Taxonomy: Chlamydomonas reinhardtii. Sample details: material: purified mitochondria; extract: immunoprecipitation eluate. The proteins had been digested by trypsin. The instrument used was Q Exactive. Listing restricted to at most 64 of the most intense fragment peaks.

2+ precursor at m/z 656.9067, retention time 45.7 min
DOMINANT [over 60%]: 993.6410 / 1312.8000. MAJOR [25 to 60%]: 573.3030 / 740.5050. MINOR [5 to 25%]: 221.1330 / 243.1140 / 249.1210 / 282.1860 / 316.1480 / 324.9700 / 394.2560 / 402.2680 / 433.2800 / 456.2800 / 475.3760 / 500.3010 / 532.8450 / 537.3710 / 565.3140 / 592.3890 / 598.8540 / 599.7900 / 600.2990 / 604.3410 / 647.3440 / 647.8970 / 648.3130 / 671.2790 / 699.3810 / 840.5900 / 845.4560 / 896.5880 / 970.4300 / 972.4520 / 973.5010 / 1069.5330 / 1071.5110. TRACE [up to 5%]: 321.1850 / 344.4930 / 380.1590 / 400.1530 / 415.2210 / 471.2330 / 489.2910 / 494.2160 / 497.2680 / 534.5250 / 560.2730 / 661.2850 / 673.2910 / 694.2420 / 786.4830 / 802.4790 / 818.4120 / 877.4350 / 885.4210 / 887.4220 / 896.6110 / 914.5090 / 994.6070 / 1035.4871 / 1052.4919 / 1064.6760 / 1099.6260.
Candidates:
  TFAPGVPLKVVGK	high
Modifications: none
Calculated monoisotopic mass: 1311.7915 Da
Mass error: +5.6 ppm
Bond coverage: 5 of 12
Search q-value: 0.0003
Protein: Aconitate hydratase, mitochondrial (CHLRE_01g042750v5, A0A2K3E7I5)
Protein positions: 775-787
Taxon: Chlamydomonas reinhardtii
Neutral mass: 1311.799 Da
Stretches of unproven order: T1-F2, G5-V6, P7-K9, V10-K13
Fragment annotation: 249.12 [b2] | 402.27 [y4] | 456.28 [b9++] | 532.85 [y11++] | 537.37 [int PLKVV] | 573.30 [b6] | 647.90 [precursor-H2O++] | 740.51 [y7] | 896.59 [y9] | 993.64 [y10] | 1064.68 [y11] | 1312.80 [precursor]